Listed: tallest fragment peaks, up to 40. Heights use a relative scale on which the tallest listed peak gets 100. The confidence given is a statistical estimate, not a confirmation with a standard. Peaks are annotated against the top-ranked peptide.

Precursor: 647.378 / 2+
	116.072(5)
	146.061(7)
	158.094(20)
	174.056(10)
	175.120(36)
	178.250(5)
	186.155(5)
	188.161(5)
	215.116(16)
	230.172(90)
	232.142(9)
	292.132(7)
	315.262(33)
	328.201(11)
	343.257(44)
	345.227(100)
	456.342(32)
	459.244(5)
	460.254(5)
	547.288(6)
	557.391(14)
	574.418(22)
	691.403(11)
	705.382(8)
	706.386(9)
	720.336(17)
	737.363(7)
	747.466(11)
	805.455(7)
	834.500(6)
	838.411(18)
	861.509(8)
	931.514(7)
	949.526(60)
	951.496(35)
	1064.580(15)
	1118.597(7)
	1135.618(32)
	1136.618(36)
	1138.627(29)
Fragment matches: 175.120 y1 +R; 232.142 y2 +G; 345.227 y3 +L; 460.254 y4 +D; 547.288 y5 +S; 737.363 y6 +W[Trp->Kynurenin]; 838.411 y7 +T; 951.496 y8 +L; 343.257 b1 +[TMT6plex]-I; 456.342 b2 +L; 557.391 b3 +T; 747.466 b4 +W[Trp->Kynurenin]; 834.500 b5 +S; 949.526 b6 +D; 158.094 y1-17; 215.116 y2-17; 328.201 y3-17; 720.336 y6-17; 931.514 b6-18; 315.262 a1; 292.132 internal TW[Trp->Kynurenin]; 230.172 whole tag
Likeliest peptide: [TMT6plex]-ILTW[Trp->Kynurenin]SDLGR
ID confidence: 90%
Share of listed intensity explained: 72%
Backbone bonds with an ion: 8 of 8
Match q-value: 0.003
Measured neutral mass: 1292.741 Da
Stretches of unproven order: none

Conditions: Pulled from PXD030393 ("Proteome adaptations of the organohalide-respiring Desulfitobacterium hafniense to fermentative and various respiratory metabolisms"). Sample organism: Desulfitobacterium hafniense DCB-2. Sample details: strain: DCB-2; material: cells; extract: OFF-Gel peptide fraction; fraction: 06. The protease used was trypsin. The fragmentation method was HCD, and the measurements were made on Orbitrap Fusion Lumos.